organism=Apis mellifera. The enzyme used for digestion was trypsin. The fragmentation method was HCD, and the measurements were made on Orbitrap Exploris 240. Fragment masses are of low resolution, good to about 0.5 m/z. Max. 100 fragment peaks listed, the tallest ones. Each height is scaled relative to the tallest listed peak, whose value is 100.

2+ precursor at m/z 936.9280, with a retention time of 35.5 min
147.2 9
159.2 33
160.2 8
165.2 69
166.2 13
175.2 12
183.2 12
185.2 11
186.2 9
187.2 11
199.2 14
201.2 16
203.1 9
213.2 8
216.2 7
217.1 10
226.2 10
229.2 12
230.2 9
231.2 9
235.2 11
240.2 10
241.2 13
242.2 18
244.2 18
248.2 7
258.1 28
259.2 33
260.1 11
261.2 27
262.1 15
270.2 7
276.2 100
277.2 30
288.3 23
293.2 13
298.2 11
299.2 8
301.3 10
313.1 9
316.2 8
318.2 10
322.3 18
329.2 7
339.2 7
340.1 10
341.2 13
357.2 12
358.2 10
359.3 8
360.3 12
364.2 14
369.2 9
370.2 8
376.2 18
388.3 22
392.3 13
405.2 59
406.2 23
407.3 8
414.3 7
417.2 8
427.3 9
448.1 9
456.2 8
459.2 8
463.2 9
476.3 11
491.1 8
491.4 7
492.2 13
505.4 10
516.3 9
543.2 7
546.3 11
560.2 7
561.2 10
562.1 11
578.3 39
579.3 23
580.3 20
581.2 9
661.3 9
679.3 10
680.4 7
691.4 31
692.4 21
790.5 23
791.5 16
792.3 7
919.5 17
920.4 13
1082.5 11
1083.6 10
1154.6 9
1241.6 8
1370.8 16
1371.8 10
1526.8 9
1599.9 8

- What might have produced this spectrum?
  FQEVSEAYEVLSDDNK, probability 0.99

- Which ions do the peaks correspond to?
  147.2 (y1+), 244.2 (y2-NH3+), 248.2 (a2+), 258.1 (b2-H2O+), 259.2 (b2-NH3+), 261.2 (y2+), 276.2 (b2+), 376.2 (y3+), 388.3 (b3-NH3+), 405.2 (b3+), 406.2 (b3+ isotope), 476.3 (a4+), 491.1 (y4+), 560.2 (y5-H2O+), 578.3 (y5+), 691.4 (y6+), 790.5 (y7+), 791.5 (b7+), 792.3 (b7+ isotope), 919.5 (y8+), 1082.5 (y9+)

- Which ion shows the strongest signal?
  m/z 276.2 is due to b2+, that is, the first 2 residues (FQ), charge 1+.

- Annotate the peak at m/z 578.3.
  m/z 578.3 is assigned as y5+, that is, the last 5 residues (SDDNK), charge 1+.

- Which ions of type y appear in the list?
  y1, y2, y3, y4, y5, y6, y7, y8 and y9.

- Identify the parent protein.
  DnaJ homolog l(2)tid, mitochondrial (LOC411359, A0A7M7KYZ0), residues 130 to 145.